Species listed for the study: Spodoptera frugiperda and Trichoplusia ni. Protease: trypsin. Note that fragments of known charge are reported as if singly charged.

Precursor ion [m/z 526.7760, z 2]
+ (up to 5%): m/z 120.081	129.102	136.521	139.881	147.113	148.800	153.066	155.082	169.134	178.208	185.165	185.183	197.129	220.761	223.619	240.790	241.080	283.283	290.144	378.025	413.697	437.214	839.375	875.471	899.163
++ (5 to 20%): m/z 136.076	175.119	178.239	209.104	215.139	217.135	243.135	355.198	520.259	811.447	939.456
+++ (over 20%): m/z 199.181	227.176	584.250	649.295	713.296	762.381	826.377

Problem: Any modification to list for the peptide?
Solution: Yes. Modification(s): oxidation on M5.

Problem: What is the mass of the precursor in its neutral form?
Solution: Neutral mass = 2 × (m/z − 1.00728) = 1051.537 Da.

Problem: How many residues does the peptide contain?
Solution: 8 residues long.

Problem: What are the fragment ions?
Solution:
  120.08 F immonium
  175.12 y(1)
  199.18 a(2)
  215.14 internal-LE-CO
  227.18 b(2)
  243.14 internal-LE
  290.14 y(2)
  413.70 y(6)(2+)
  437.21 y(3)
  584.25 y(4)
  649.30 y(5)-CH4SO
  713.30 y(5)
  762.38 y(6)-CH4SO
  826.38 y(6)
  939.46 y(7)

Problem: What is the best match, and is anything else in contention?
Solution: LILEM[+15.9949]FDR
Estimated probability: 0.99

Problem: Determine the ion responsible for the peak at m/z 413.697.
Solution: Peak at m/z 413.697, assigned y(6)(2+): the last 6 residues (LEMFDR), charge 2+.

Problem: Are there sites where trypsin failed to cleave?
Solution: Zero.

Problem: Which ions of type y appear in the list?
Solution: y1, y2, y3, y4, y5, y6 and y7.